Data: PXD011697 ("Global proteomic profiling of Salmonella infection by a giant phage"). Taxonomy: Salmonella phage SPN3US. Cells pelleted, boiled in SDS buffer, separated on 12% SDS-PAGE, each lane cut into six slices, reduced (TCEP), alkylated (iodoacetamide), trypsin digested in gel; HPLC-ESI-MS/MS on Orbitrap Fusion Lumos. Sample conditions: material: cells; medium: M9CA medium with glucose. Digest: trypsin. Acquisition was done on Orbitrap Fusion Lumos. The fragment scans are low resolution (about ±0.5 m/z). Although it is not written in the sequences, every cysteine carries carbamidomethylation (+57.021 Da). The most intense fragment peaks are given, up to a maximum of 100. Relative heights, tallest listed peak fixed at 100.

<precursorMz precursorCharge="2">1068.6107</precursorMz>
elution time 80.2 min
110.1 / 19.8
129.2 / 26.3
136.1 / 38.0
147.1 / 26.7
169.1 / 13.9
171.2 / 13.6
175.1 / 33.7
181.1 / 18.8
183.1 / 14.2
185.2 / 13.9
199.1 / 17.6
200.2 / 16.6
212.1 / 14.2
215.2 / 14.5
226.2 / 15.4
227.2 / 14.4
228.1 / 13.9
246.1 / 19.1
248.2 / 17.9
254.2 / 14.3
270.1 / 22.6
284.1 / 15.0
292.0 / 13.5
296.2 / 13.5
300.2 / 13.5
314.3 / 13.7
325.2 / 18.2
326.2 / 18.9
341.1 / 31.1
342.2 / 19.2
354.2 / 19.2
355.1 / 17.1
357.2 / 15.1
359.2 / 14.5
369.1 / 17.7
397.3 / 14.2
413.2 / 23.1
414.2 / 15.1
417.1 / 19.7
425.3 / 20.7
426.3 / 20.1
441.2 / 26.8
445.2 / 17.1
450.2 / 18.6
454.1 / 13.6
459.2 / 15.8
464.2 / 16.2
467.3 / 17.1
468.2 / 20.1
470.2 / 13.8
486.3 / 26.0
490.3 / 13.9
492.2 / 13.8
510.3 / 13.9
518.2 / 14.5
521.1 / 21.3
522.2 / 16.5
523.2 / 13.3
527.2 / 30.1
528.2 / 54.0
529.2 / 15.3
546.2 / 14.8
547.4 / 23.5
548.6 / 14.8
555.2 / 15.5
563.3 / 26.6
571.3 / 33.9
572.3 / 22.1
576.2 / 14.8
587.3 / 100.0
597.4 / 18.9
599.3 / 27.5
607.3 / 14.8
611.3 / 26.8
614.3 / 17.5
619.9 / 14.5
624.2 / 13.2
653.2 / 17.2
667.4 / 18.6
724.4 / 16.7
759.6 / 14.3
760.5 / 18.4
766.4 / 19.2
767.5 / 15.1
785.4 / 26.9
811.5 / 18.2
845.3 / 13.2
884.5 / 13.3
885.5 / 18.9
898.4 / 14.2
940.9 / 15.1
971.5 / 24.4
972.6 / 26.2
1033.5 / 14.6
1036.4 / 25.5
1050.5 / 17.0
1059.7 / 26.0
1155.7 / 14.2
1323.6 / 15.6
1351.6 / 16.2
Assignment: RGANVTLVSGPVSLPTPPFVK, confident, 99%
Mods: none
Molecular formula: C98H162N26O27
Mass error: -1.6 ppm
Matched intensity: 20%
Bond coverage: 8 of 20
Precursor neutral mass: 2135.207 Da
Order not shown by the fragments: R1-T6, L7-V8, S9-P11, V12-L14, P15-T16, P18-F19
Peak identities: y1 at 147.1 | y2 at 246.1 | y4 at 490.3 | y5 at 587.3 | y7 at 785.4 | b6 at 599.3 | b8 at 811.5 | b11++ at 527.2 | a5 at 470.2 | a6 at 571.3 | a1 or y1-H2O at 129.2 | y12++ or b13++ at 619.9 | y8 or b9 at 898.4 | parent-H2O++ at 1059.7